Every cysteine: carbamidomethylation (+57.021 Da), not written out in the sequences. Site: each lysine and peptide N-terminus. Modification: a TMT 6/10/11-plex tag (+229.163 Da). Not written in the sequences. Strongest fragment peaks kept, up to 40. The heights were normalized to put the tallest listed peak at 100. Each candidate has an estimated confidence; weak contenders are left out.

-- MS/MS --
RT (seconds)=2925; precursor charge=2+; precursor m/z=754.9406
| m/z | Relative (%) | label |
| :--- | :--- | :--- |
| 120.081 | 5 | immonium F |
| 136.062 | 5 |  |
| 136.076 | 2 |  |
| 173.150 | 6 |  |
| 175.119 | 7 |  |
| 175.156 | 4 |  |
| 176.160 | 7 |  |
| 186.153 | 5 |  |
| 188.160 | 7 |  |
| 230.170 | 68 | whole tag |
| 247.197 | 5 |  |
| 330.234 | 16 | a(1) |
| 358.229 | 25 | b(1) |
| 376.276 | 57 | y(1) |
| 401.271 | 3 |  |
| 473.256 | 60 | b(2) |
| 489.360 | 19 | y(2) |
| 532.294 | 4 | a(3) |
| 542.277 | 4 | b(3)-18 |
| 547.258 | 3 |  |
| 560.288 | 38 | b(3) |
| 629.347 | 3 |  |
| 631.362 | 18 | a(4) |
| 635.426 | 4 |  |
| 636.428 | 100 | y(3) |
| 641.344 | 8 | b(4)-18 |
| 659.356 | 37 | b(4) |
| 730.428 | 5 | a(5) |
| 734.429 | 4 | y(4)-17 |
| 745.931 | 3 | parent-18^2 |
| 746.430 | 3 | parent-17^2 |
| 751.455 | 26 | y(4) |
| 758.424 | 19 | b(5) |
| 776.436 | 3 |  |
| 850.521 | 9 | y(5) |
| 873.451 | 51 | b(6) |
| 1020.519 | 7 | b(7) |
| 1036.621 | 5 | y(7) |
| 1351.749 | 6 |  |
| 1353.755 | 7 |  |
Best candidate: QDSVVN(deam)FLK
P(correct): 99%
Modified residues: deamidation on N6 | Elemental formula: C63[13C]8H115N13[15N]2O20 | Theoretical neutral mass: 1507.8652 Da | Explained intensity: 89% | Protein: Carnitine O-acetyltransferase (Crat, P47934) | Position in protein: 187-195 | Protein's organism: Mus musculus | Measured neutral mass: 1507.867 Da | Order not fixed by the main ion series: none

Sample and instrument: Organism(s): Mus musculus. Recorded for this sample: strain: C57BL/6 background; material: tibialis anterior muscle; health: mixed: healthy and Duchenne muscular dystrophy models; multiplexed genotypes: wild type, mdx, mdx52 (3 mice each); fraction: IEF fraction 15. Proteins were proteolysed with trypsin. The peptide ions were fragmented by HCD; the mass spectrometer was Q Exactive.